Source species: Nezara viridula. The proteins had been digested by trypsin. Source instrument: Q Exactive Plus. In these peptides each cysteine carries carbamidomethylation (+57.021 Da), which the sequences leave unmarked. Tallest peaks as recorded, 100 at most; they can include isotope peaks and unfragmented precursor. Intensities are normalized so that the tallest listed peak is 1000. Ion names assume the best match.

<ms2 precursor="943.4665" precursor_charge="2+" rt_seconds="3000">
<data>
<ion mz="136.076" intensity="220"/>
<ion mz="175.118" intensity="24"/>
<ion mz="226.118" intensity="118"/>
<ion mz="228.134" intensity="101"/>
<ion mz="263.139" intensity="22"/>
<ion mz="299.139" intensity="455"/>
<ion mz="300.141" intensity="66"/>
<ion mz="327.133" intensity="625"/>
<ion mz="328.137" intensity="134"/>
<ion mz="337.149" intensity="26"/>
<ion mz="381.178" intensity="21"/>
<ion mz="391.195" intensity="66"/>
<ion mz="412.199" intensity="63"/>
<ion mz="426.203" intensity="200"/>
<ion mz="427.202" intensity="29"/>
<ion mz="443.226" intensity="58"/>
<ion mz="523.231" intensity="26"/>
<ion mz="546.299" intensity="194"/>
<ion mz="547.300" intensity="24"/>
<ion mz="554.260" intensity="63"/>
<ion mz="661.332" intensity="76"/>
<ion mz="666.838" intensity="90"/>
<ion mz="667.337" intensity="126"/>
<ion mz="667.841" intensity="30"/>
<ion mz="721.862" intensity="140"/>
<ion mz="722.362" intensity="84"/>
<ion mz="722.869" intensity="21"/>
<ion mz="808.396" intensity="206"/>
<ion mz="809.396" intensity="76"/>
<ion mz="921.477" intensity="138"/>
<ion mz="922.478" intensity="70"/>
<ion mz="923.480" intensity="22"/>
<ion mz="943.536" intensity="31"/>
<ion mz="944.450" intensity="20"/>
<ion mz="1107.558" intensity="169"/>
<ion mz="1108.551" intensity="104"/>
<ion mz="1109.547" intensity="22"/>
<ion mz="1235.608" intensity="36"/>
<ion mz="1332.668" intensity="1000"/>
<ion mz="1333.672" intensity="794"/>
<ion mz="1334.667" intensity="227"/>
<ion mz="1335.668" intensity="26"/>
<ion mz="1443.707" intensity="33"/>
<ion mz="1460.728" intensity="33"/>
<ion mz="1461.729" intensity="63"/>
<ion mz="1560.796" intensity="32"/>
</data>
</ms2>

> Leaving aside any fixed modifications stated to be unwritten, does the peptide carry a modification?
No reportable modification.

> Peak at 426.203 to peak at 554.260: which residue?
The peaks are 128.057 apart, matching glutamine (Q) with residue mass 128.059.

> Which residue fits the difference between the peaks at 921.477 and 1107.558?
Observed difference: 186.081. Matching residue: tryptophan (W). Residue mass: 186.079.

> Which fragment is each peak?
136.076 -> imm(Y), 175.118 -> y(1), 226.118 -> internal-QP, 228.134 -> internal-VQ, 263.139 -> internal-YV, 299.139 -> a(2), 300.141 -> a(2) isotope, 327.133 -> b(2), 328.137 -> b(2) isotope, 391.195 -> internal-YVQ, 412.199 -> internal-PQW, 426.203 -> b(3), 427.202 -> b(3) isotope, 546.299 -> y(5), 547.300 -> y(5) isotope, 554.260 -> b(4), 661.332 -> y(6), 666.838 -> y(11)^2, 667.337 -> y(11)^2 isotope, 667.841 -> y(11)^2 2nd isotope, 721.862 -> y(12)-H2O^2, 722.362 -> y(12)-H2O^2 isotope, 722.869 -> y(12)-H2O^2 2nd isotope, 808.396 -> y(7), 809.396 -> y(7) isotope, 921.477 -> y(8), 922.478 -> y(8) isotope, 923.480 -> y(8) 2nd isotope, 1107.558 -> y(9), 1235.608 -> y(10), 1332.668 -> y(11), 1333.672 -> y(11) isotope, 1334.667 -> y(11) 2nd isotope, 1335.668 -> y(11) 3rd isotope, 1443.707 -> y(12)-NH3, 1460.728 -> y(12)

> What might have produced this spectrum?
YYVQPQWIFDSVNAR
ID confidence: 99%
Next best: none found

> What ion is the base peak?
The m/z 1332.668 peak is y(11), meaning the last 11 residues (PQWIFDSVNAR), charge 1+.

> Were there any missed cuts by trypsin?
Missed cleavages: none.

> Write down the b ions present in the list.
b2, b3 and b4.

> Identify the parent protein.
Pescadillo homolog (NEZAVI_LOCUS2571, A0A9P0GXN0), residues 390 to 404.